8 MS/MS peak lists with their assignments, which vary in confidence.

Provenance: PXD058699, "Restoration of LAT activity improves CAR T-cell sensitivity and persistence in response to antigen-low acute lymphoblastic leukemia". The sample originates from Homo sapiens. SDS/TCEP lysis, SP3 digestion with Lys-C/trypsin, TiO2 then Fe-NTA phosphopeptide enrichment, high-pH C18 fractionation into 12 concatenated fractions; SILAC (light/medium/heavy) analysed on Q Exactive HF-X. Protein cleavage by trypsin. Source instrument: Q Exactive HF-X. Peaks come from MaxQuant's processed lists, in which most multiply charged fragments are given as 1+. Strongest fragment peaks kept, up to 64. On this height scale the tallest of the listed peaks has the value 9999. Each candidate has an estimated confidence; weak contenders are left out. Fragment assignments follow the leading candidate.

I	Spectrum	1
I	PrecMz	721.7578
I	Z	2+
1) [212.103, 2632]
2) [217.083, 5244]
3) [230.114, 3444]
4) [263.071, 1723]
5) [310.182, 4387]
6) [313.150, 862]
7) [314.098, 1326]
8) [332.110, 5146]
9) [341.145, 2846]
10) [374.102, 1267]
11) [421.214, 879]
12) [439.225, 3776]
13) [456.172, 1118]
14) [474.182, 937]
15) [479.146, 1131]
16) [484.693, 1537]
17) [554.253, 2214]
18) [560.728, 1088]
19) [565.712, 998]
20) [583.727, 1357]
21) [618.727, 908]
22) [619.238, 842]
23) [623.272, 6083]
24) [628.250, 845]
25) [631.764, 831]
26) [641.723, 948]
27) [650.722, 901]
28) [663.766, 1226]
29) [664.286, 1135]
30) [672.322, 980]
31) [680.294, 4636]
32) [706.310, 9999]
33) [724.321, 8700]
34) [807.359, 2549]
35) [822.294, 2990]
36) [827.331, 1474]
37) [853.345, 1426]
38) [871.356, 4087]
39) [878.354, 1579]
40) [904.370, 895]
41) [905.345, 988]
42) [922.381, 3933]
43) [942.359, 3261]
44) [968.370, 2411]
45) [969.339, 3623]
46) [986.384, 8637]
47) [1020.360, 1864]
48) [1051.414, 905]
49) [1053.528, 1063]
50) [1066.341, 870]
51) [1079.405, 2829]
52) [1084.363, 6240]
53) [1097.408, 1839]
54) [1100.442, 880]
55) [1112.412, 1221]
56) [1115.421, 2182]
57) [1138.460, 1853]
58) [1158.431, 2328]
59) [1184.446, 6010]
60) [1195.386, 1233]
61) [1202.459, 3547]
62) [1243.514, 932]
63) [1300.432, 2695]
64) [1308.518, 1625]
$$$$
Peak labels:
m/z 310.182: y2+ +ER[+6.0201]
m/z 439.225: y3+ +E
m/z 554.253: y4+ +D
m/z 822.294: y6+ +TS[+79.9663]
m/z 969.339: y7+ +M[+15.9949]
m/z 1084.363: y8+ +D
m/z 1300.432: y10+ +SE
m/z 650.722: y10++
m/z 230.114: b3+ +AAS
m/z 474.182: b5+ +ED
m/z 421.214: y3-H2O+
m/z 623.272: y5-H3PO4+
m/z 724.321: y6-H3PO4+
m/z 871.356: y7-H3PO4+
m/z 986.384: y8-H3PO4+
m/z 1020.360: y8-CH4SO+
m/z 1066.341: y8-H2O+
m/z 1115.421: y9-H3PO4+
m/z 1195.386: y9-H2O+
m/z 1202.459: y10-H3PO4+
m/z 618.727: y10-CH4SO++
m/z 641.723: y10-H2O++
m/z 212.103: b3-H2O+
m/z 341.145: b4-H2O+
m/z 456.172: b5-H2O+
m/z 217.083: int SE
m/z 263.071: int DM[+15.9949]
m/z 314.098: int SED-H2O
m/z 332.110: int SED
m/z 479.146: int SEDM[+15.9949]
Plausible peptides:
* AASEDM[+15.9949]TS[+79.9663]DEER[+6.0201] - 0.90
* AASEDM[+15.9949]T[+79.9663]SDEER[+6.0201] - 0.05
Elemental formula: C44[13C]6H82N15O30PS | Intensity explained: 58% | Cleavages seen: 8 of 11 | Neutral mass: 1441.501 Da | Order taken from the database: T7-S8, E11-R12

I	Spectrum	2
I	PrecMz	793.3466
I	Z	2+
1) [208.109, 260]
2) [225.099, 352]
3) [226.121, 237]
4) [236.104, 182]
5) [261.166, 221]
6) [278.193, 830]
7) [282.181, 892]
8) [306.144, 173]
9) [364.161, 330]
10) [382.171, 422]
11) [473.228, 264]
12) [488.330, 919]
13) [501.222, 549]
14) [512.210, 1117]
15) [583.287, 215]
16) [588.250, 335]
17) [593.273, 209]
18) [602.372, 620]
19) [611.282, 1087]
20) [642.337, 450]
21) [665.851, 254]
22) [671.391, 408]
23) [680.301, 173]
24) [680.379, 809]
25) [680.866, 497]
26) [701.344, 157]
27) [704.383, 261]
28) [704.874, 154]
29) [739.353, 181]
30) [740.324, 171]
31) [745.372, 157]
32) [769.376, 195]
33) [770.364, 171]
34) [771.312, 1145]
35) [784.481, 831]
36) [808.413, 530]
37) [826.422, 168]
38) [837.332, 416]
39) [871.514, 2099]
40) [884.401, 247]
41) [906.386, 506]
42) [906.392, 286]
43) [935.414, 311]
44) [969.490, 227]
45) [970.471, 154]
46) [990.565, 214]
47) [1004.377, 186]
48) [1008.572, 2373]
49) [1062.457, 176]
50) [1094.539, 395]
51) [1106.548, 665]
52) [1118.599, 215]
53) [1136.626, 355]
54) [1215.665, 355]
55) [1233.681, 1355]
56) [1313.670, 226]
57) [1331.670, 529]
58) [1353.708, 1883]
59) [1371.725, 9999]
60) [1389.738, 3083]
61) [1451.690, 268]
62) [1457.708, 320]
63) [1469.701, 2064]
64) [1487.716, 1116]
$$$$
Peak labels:
m/z 278.193: y2+ +PR[+6.0201]
m/z 488.330: y4+ +PL
m/z 602.372: y5+ +N
m/z 769.376: y6+ +S[+79.9663]
m/z 969.490: y8+ +SL
m/z 1106.548: y9+ +H
m/z 1331.670: y11+ +PQ
m/z 261.166: y2-NH3+
m/z 671.391: y6-H3PO4+
m/z 784.481: y7-H3PO4+
m/z 871.514: y8-H3PO4+
m/z 1008.572: y9-H3PO4+
m/z 1136.626: y10-H3PO4+
m/z 1233.681: y11-H3PO4+
m/z 701.344: y12-NH3++
m/z 382.171: b4-H3PO4+
Plausible peptides:
* S[+79.9663]SPQHSLS[+79.9663]NPLPR[+6.0201] - 0.50
* SS[+79.9663]PQHSLS[+79.9663]NPLPR[+6.0201] - 0.50
Neutral mass: 1584.679 Da

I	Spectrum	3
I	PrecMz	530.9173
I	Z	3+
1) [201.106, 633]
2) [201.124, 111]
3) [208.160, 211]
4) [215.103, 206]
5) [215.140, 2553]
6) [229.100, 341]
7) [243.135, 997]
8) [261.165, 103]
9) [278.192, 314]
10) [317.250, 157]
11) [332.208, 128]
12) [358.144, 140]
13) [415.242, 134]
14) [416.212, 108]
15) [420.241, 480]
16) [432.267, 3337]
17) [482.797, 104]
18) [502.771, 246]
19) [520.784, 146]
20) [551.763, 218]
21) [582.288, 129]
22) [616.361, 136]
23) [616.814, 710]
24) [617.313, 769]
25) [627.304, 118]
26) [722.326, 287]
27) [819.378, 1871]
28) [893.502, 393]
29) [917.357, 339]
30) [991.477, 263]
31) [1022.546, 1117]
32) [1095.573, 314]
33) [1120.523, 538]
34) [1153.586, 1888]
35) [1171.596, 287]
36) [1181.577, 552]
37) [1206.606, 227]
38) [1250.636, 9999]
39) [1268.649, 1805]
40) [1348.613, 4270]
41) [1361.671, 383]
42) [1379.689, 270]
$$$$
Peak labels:
m/z 278.192: y2+ +PR[+6.0201]
m/z 432.267: y4+ +PG
m/z 991.477: y8+
m/z 1120.523: y9+ +E
m/z 1348.613: y11+ +PM
m/z 243.135: b2+ +LE
m/z 261.165: y2-NH3+
m/z 415.242: y4-NH3+
m/z 332.208: y6-H3PO4++
m/z 893.502: y8-H3PO4+
m/z 1022.546: y9-H3PO4+
m/z 551.763: y9-H2O++
m/z 1153.586: y10-H3PO4+
m/z 1250.636: y11-H3PO4+
m/z 1379.689: y12-H3PO4+
m/z 215.140: a2+
m/z 201.106: int PM-CO
m/z 229.100: int PM
m/z 358.144: int EPM
Plausible peptides:
* LEPMETER[+6.0201]S[+79.9663]PGPR[+6.0201] - 0.98
Elemental formula: C50[13C]12H104N19O25PS | Intensity explained: 74% | Cleavages seen: 5 of 12 | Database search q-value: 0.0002 | Neutral mass: 1589.730 Da | Order taken from the database: L1-E2, P3-M4, T6-S9, P10-G11, P12-R13

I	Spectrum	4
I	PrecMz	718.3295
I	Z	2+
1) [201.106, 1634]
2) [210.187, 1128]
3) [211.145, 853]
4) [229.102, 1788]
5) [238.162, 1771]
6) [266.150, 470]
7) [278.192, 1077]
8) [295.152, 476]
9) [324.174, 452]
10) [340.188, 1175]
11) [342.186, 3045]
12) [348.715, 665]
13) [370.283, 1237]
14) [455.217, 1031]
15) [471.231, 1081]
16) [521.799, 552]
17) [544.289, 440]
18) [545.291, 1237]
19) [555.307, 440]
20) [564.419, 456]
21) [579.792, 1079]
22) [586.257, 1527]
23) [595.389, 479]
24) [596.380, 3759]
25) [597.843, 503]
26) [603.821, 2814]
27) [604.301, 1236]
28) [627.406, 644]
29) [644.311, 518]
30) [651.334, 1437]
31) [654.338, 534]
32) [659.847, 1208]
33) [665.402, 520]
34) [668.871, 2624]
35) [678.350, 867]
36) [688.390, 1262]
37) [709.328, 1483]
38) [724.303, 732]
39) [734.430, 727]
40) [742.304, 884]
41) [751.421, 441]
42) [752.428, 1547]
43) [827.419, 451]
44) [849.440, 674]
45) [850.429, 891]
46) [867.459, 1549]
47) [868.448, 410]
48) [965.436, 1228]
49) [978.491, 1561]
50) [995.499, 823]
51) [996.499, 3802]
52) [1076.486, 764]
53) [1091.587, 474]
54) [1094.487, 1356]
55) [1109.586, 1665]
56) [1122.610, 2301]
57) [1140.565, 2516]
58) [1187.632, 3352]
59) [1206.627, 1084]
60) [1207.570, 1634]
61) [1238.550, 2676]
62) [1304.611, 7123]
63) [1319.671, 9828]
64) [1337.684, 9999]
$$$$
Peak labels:
m/z 238.162: y2+ +GR[+6.0201]
m/z 370.283: y3+ +K[+4.0251]
m/z 596.380: y5+ +PE
m/z 965.436: y8+ +DSS[+79.9663]
m/z 1094.487: y9+ +E
m/z 1207.570: y10+ +I
m/z 1304.611: y11+ +P
m/z 229.102: b2+ +MP
m/z 342.186: b3+ +I
m/z 471.231: b4+ +E
m/z 586.257: b5+ +D
m/z 665.402: y6-H3PO4+
m/z 752.428: y7-H3PO4+
m/z 867.459: y8-H3PO4+
m/z 996.499: y9-H3PO4+
m/z 1109.586: y10-H3PO4+
m/z 1206.627: y11-H3PO4+
m/z 603.821: y11-H3PO4++
m/z 324.174: b3-H2O+
m/z 742.304: b7-H3PO4+
m/z 201.106: a2+
m/z 709.328: prec-H2O++
m/z 211.145: int PI
m/z 340.188: int PIE
m/z 455.217: int PIED
Plausible peptides:
* MPIEDSS[+79.9663]PEK[+4.0251]GR[+6.0201] - 0.98
Elemental formula: C49[13C]6H89[2H]4N16O24PS | Intensity explained: 44% | Cleavages seen: 8 of 11 | Neutral mass: 1434.644 Da | Order taken from the database: S6-S7, P8-E9, G11-R12

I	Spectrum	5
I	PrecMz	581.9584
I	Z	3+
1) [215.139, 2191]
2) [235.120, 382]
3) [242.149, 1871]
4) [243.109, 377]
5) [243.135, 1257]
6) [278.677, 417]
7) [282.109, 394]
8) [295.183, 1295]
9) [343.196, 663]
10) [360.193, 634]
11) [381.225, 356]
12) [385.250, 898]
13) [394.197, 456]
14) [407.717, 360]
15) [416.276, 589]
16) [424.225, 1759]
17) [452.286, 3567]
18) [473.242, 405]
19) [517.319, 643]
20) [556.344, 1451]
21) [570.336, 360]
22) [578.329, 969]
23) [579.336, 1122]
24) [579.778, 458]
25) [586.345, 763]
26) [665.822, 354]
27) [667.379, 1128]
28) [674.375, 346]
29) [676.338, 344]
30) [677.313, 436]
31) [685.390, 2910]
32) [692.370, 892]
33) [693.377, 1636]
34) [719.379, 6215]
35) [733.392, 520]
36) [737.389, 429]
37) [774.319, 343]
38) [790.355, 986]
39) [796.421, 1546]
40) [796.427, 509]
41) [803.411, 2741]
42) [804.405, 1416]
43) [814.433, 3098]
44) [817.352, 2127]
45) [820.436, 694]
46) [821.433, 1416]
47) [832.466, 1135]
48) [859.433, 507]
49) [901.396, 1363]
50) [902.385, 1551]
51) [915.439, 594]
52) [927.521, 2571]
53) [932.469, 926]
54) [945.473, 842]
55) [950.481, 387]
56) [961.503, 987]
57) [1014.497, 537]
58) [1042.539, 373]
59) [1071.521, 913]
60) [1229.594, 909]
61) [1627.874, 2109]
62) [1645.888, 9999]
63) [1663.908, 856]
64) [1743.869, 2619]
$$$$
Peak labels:
m/z 295.183: y2+ +NR[+6.0201]
m/z 424.225: y3+ +E
m/z 556.344: y4+ +K[+4.0251]
m/z 278.677: y4++
m/z 685.390: y5+ +E
m/z 343.196: y5++
m/z 814.433: y6+ +E
m/z 407.717: y6++
m/z 927.521: y7+ +I
m/z 1042.539: y8+ +D
m/z 817.352: b7+
m/z 667.379: y5-H2O+
m/z 796.421: y6-H2O+
m/z 416.276: b4-H3PO4+
m/z 517.319: b5-H3PO4+
m/z 719.379: b7-H3PO4+
m/z 360.193: b7-H3PO4++
m/z 832.466: b8-H3PO4+
m/z 961.503: b9-H3PO4+
m/z 733.392: b13-H3PO4++
m/z 1743.869: prec+
Plausible peptides:
* R[+6.0201]LAS[+79.9663]TSDIEEK[+4.0251]ENR[+6.0201] - 0.60
* R[+6.0201]LAST[+79.9663]SDIEEK[+4.0251]ENR[+6.0201] - 0.20
* R[+6.0201]LASTS[+79.9663]DIEEK[+4.0251]ENR[+6.0201] - 0.15
Neutral mass: 1742.853 Da

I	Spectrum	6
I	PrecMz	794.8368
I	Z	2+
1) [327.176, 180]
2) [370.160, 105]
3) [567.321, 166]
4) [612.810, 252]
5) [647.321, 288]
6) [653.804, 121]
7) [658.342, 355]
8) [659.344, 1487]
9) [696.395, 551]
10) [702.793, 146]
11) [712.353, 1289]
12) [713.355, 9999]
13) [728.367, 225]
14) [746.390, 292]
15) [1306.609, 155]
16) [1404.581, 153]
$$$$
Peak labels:
m/z 567.321: y5+
m/z 1404.581: y12+
m/z 702.793: y12++
m/z 1306.609: y12-H3PO4+
m/z 653.804: y12-H3PO4++
Plausible peptides:
* SPPPESMDT[+79.9663]PTSTR[+6.0201] - 0.40
* SPPPES[+79.9663]MDTPTSTR[+6.0201] - 0.20
Neutral mass: 1587.659 Da

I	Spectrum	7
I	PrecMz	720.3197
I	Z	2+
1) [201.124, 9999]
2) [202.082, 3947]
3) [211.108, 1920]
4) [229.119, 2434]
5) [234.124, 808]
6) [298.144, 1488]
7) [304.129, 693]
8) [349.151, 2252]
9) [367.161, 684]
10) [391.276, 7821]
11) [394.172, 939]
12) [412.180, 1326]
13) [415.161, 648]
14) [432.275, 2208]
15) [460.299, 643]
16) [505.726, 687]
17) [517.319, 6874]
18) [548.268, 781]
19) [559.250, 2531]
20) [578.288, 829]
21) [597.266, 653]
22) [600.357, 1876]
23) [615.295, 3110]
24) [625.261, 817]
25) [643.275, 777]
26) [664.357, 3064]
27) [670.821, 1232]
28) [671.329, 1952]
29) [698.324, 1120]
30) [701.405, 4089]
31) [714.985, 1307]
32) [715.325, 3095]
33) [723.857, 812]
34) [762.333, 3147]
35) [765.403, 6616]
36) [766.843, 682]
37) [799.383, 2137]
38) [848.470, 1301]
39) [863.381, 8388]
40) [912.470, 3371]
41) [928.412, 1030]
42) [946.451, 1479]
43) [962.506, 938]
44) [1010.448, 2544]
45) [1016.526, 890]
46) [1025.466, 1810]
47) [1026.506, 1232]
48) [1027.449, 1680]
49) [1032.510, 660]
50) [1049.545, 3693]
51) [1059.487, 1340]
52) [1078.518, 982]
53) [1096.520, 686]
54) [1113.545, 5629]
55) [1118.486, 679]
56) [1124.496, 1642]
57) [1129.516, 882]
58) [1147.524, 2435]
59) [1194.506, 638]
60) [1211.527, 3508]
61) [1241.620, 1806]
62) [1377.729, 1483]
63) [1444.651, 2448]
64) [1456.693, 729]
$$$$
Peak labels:
m/z 391.276: y3+ +PLR[+6.0201]
m/z 615.295: y5+ +GS[+79.9663]
m/z 762.333: y6+ +M[+15.9949]
m/z 863.381: y7+ +T
m/z 1010.448: y8+ +F
m/z 505.726: y8++
m/z 1124.496: y9+ +N
m/z 1211.527: y10+ +S
m/z 229.119: b2+ +EV
m/z 460.299: y4-H3PO4+
m/z 517.319: y5-H3PO4+
m/z 664.357: y6-H3PO4+
m/z 765.403: y7-H3PO4+
m/z 799.383: y7-CH4SO+
m/z 912.470: y8-H3PO4+
m/z 946.451: y8-CH4SO+
m/z 1026.506: y9-H3PO4+
m/z 1113.545: y10-H3PO4+
m/z 1147.524: y10-CH4SO+
m/z 1194.506: y10-NH3+
m/z 597.266: y10-H2O++
m/z 211.108: b2-H2O+
m/z 298.144: b3-H2O+
m/z 412.180: b4-H2O+
m/z 559.250: b5-H2O+
m/z 201.124: a2+
m/z 671.329: prec-H3PO4++
m/z 202.082: int SN
m/z 349.151: int SNF
Plausible peptides:
* EVSNFTM[+15.9949]GS[+79.9663]PLR[+6.0201] - 0.99
Elemental formula: C51[13C]6H93N16O23PS | Intensity explained: 67% | Cleavages seen: 7 of 11 | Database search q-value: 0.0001 | Neutral mass: 1438.625 Da | Order taken from the database: E1-V2, G8-S9, P10-R12

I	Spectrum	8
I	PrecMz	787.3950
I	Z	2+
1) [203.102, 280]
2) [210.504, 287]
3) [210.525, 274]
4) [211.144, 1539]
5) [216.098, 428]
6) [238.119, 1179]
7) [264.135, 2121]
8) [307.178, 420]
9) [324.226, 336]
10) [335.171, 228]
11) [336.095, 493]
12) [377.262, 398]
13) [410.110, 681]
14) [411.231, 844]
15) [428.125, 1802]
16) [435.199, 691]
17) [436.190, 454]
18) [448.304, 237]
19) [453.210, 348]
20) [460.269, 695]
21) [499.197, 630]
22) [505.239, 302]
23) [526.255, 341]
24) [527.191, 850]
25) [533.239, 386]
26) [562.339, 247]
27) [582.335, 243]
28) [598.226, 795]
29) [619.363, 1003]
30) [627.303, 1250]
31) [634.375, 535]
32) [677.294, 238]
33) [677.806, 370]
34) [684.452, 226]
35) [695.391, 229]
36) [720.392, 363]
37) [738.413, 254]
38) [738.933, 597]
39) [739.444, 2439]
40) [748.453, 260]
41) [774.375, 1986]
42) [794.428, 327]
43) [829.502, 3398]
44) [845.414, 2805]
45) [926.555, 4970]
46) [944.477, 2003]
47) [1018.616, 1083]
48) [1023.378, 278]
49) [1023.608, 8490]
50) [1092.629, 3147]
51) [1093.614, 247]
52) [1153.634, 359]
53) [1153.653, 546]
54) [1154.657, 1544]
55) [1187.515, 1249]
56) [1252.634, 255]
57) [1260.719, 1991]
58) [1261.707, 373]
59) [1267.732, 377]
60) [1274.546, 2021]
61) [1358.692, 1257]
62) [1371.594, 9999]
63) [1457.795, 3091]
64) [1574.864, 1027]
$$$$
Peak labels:
m/z 377.262: y3+ +PVR[+6.0201]
m/z 562.339: y6+ +GGA
m/z 619.363: y7+ +G
m/z 829.502: y9+ +PL
m/z 926.555: y10+ +P
m/z 1023.608: y11+ +P
m/z 1358.692: y14+ +PAS[+79.9663]
m/z 216.098: b2+ +QS
m/z 1092.629: y12-H3PO4+
m/z 582.335: y13-H3PO4++
m/z 1260.719: y14-H3PO4+
m/z 453.210: b5-H3PO4+
m/z 738.413: prec-H3PO4++
m/z 336.095: int PAS[+79.9663]
Plausible peptides:
* QSPAS[+79.9663]PPPLGGGAPVR[+6.0201] - 0.99
Elemental formula: C59[13C]6H107N20O23P | Intensity explained: 34% | Cleavages seen: 7 of 15 | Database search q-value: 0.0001 | Neutral mass: 1572.775 Da | Order taken from the database: Q1-S2, P3-S5, P8-L9, G11-A13, P14-R16